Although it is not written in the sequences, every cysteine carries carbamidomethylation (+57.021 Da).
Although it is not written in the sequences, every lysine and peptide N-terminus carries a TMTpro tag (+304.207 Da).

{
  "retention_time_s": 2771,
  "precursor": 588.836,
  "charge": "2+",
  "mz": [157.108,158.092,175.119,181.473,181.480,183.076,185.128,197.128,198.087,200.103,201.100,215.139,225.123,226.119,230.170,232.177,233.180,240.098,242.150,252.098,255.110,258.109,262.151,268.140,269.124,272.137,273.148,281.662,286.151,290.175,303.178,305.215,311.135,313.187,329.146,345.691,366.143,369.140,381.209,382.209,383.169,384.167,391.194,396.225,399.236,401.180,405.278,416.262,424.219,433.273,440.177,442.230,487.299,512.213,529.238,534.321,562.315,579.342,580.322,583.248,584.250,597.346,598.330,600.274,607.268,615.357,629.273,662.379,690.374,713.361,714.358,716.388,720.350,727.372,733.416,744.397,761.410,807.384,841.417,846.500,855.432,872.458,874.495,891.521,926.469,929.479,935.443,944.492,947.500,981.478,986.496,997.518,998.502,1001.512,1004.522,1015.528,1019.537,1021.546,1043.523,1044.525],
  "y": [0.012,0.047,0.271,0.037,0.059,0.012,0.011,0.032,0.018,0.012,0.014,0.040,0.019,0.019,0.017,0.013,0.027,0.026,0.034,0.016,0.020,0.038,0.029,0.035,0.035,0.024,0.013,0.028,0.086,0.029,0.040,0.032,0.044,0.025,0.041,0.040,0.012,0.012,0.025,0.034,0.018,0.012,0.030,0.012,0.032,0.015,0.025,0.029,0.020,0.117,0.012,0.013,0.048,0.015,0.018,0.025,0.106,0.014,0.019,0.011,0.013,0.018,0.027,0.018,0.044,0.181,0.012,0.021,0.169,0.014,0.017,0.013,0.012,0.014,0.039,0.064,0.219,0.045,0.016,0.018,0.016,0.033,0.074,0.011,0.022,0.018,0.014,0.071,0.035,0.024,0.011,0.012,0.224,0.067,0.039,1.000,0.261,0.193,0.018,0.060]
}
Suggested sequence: QEQALQR
Posterior probability: 99%
PTMs: only the fixed ones | Elemental formula: C43[13C]7H86N14[15N]2O16 | Calculated mass: 1175.6583 Da | Cleavages seen: 6 of 6 | Neutral mass: 1175.657 Da | Residues the ladder does not order: none
Assigned peaks: y1 (175.119) | b4 (761.410) | y5 (615.357) | b3 (690.374) | b1 (433.273) | b2 (562.315) | y2-NH3 (286.151) | b5 (874.495) | y6 (744.397) | y4 (487.299) | y1-NH3 (158.092) | internal EQA-H2O (311.135) | internal EQA (329.146) | y2 (303.178) | a4 (733.416) | y3-NH3 (399.236) | whole tag (305.215) | y3 (416.262) | y5-NH3 (598.330) | a1 (405.278) | a2 (534.321) | internal QAL (313.187) | a3 (662.379) | precursor-NH3 2+ (580.322) | a5 (846.500) | y6-NH3 (727.372) | internal EQAL (442.230) | y1-H2O (157.108)

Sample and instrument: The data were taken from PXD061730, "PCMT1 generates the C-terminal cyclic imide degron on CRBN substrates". The study covers Homo sapiens and Mus musculus. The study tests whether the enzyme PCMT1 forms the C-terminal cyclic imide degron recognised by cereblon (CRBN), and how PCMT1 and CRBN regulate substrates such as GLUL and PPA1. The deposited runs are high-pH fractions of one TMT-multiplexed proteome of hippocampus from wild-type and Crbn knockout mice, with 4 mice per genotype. The sample: run type: fraction series; material: hippocampus; tmt channels: wild type and Crbn knockout mice (4 each); fraction: 10. Proteolytic enzyme: trypsin. Which instrument and fragmentation? Orbitrap Eclipse and HCD.